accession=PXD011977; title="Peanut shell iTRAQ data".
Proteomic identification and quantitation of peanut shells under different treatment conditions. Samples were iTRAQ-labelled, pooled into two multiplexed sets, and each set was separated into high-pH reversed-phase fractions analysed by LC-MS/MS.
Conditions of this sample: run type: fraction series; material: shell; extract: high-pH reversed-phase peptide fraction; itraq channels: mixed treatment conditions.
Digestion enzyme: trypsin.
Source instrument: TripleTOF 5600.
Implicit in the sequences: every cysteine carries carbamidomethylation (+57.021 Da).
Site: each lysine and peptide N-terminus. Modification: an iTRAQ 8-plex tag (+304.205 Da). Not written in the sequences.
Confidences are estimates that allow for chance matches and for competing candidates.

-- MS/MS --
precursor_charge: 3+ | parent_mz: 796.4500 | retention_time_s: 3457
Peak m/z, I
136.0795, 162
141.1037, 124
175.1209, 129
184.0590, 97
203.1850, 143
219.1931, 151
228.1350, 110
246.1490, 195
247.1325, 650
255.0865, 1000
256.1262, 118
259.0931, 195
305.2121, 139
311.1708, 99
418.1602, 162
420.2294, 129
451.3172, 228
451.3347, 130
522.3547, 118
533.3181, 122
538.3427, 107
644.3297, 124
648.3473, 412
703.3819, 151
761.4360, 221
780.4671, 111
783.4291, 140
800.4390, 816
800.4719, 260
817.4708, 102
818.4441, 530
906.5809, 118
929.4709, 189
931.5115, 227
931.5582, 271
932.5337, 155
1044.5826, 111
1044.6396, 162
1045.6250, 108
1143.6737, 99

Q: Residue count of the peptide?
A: 19 residues in total.

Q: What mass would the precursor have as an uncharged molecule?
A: A neutral mass of 2386.328 Da follows from (m/z − 1.00728) × 3.

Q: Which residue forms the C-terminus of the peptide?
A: That is arginine (R).

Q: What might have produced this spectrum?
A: DLDLGILVDSLEPPVNFAR
Conf.: 99%

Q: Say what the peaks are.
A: 175.1209 y1, 305.2121 whole tag, 311.1708 int(PVN), 420.2294 b1, 533.3181 b2, 648.3473 b3, 703.3819 y6, 761.4360 b4, 783.4291 y7-NH3, 800.4390 y7, 818.4441 b5, 929.4709 y8, 931.5582 b6, 1044.6396 b7, 1143.6737 b8